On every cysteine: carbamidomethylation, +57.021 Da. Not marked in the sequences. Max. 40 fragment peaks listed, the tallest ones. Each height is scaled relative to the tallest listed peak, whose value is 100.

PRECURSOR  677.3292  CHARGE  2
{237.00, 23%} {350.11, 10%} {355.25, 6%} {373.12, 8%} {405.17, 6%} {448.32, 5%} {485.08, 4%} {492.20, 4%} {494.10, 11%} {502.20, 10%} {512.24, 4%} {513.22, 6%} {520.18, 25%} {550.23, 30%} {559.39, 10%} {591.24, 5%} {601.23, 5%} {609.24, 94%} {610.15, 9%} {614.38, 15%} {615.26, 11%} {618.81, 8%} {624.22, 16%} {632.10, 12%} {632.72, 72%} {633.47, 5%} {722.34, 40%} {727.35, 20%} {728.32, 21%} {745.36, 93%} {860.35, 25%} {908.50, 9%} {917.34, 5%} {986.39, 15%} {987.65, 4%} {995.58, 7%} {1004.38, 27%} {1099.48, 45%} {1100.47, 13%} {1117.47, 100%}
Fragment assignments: 237.00 (y2+), 350.11 (y3+), 494.10 (y5+), 609.24 (y6+), 722.34 (y7+), 908.50 (y8+), 995.58 (y9+), 632.10 (b5+), 745.36 (b6+), 860.35 (b7+), 917.34 (b8+), 1004.38 (b9+), 1117.47 (b10+), 591.24 (y6-H2O+), 727.35 (b6-H2O+), 728.32 (b6-NH3+), 986.39 (b9-H2O+), 1099.48 (b10-H2O+), 610.15 (y6+ M+1)
Best candidate: MLNSWIDGSLFA (99%)
Mods: none
Formula: C62H92N14O18S
Calculated monoisotopic mass: 1352.6435 Da
Mass error: +0.3 ppm
Share of listed intensity explained: 68%
Protein's organism: Schizosaccharomyces pombe
Measured neutral mass: 1352.644 Da
Residues whose order the peaks leave open: M1-N3, F11-A12

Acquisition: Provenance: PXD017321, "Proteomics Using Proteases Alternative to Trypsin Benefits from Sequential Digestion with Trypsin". In terms of species, the sample is from Schizosaccharomyces pombe OY26. Cells lysed in RIPA with protease inhibitors, short in-gel run on 4-12% Bis-Tris gel, reduction/alkylation, in-gel digestion (AspN or GluC, 16 h), C18 StageTip desalting; nanoLC C18 110 min gradient, Orbitrap Elite, top-20 CID in ion trap. The sample: strain: oy26; material: whole cell lysate; extract: in-gel digest with GluC. Proteins were subjected to digestion with Glu-C. Recorded with CID fragmentation (instrument: LTQ Orbitrap Elite). Expect fragment mass errors of up to 0.5 m/z.